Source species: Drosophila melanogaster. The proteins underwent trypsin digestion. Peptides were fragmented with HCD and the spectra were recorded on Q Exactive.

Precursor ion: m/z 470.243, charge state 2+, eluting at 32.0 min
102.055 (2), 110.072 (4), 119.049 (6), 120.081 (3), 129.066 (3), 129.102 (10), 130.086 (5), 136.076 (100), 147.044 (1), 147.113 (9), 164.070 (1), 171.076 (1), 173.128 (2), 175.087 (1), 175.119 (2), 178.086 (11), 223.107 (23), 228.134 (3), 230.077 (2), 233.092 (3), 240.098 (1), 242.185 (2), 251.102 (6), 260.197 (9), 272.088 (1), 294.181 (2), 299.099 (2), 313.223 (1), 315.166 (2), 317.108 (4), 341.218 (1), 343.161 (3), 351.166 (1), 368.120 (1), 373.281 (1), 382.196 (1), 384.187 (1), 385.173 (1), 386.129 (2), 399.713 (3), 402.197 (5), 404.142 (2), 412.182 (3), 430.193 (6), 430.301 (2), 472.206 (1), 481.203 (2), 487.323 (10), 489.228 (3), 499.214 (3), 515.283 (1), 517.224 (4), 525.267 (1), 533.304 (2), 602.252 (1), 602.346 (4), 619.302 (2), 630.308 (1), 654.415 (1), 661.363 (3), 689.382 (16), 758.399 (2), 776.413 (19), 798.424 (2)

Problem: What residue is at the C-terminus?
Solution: Lysine, symbol K.

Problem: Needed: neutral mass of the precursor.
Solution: Multiplying (m/z − 1.00728) by 2 gives a neutral mass of 938.471 Da.

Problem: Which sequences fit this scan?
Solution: YSSDGGLIK - near certain, 99%

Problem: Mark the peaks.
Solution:
y1-H2O	129.102
y1-NH3	130.086
immonium Y	136.076
y1	147.113
a2	223.107
int GGL	228.134
int DGG	230.077
b2-H2O	233.092
y2-H2O	242.185
b2	251.102
y2	260.197
int SDGG	317.108
int GGLI	341.218
int DGGL	343.161
y3	373.281
y4	430.301
y5	487.323
y6	602.346
y7	689.382
y8-H2O	758.399
y8	776.413

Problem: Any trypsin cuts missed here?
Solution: None present.

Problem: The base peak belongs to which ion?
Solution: The ion immonium Y accounts for m/z 136.076: the immonium ion of tyrosine.

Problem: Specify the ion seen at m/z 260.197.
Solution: It is y2 at m/z 260.197: the last 2 residues (IK), charge 1+.

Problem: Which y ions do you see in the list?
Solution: y1, y2, y3, y4, y5, y6, y7 and y8.